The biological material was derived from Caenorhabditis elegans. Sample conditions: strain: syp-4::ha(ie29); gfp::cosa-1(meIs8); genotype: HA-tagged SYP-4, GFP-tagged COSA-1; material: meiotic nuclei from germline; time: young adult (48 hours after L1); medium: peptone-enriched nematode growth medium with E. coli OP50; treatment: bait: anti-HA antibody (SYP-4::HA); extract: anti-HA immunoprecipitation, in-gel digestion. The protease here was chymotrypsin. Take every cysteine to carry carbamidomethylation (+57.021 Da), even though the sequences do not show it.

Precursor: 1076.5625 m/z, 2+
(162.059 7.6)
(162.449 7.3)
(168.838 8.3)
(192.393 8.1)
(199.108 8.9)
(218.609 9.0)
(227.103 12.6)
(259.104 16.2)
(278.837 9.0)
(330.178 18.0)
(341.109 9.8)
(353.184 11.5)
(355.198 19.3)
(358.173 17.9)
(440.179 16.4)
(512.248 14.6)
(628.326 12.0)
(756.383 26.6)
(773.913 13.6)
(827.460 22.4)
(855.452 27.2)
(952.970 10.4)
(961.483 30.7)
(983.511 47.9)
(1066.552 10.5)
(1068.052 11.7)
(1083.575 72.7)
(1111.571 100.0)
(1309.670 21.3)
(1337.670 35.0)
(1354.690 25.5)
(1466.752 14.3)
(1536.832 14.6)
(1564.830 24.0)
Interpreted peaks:
* 628.326 = b5
* 756.383 = b6
* 855.452 = b7
* 983.511 = b8
* 1111.571 = b9
* 1337.670 = b11
* 1564.830 = b13
* 961.483 = b16++
* 773.913 = b13-H2O++
* 952.970 = b16-NH3++
* 827.460 = a7
* 1083.575 = a9
* 1309.670 = a11
* 1536.832 = a13
* 1068.052 = parent-NH3++
* 199.108 = PE-CO internal
* 227.103 = PE internal
* 355.198 = PEK internal
Top hit: RTCPIQVQQPEKVQNDVL - 90%
Formula: C91H154N28O30S
Calculated mass: 2151.1106 Da
Mass error: -0.1 ppm
Intensity explained: 71%
Backbone bonds with an ion: 8 of 17
Protein match: Prostaglandin E synthase 2 (pges-2, Q21925)
Protein positions: 33-50
Residues whose order the peaks leave open: R1-I5, P10-E11, K12-V13, Q14-D16, V17-L18